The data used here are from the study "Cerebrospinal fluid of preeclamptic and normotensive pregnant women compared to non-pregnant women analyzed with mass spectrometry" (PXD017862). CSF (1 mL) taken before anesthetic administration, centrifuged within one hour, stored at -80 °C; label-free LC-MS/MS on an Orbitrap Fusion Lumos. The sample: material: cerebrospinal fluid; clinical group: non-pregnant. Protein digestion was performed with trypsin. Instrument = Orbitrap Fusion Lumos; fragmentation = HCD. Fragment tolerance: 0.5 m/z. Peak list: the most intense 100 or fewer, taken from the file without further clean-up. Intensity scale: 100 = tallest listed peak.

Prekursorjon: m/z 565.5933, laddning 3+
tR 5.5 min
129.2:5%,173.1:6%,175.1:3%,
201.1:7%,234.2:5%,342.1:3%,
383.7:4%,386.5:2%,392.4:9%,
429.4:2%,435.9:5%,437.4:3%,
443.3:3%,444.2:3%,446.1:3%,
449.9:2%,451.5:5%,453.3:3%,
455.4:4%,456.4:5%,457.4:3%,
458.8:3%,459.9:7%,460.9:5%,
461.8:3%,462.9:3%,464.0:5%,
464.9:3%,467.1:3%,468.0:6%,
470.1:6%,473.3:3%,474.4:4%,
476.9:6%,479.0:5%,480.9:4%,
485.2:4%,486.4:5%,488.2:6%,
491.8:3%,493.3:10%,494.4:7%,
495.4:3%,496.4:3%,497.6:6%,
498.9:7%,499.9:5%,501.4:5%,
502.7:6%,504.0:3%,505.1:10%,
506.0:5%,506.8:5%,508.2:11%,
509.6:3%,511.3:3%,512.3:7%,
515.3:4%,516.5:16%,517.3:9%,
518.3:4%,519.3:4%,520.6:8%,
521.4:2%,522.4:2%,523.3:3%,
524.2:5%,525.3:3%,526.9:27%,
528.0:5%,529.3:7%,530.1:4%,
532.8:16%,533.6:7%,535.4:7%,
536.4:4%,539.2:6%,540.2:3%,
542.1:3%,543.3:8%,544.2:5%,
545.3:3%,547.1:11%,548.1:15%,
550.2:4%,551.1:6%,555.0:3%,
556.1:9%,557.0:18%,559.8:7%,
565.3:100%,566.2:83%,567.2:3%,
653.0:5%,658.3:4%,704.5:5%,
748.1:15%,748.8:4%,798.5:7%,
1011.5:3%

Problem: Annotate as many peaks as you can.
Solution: y_9^2 = 526.9; y_14^3 = 532.8; y_13^2 = 748.1; y_13-H2O^3 or y_13-NH3^3 = 493.3; y_6^2 = 392.4; precursor-H2O^3 = 559.8; b_2 = 201.1; y_14^2 = 798.5; a_2 = 173.1; y_11^2 = 653.0; y_12^2 = 704.5; y_1 = 175.1; b_10 = 1011.5; y_7^2 = 449.9

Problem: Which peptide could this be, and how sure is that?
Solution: VTSCHDPGDVEHSRR
Confidence in the match: secure, 99%

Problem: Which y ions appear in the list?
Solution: y1, y6, y7, y9, y11, y12, y13 and y14.

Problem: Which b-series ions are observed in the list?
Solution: b2 and b10.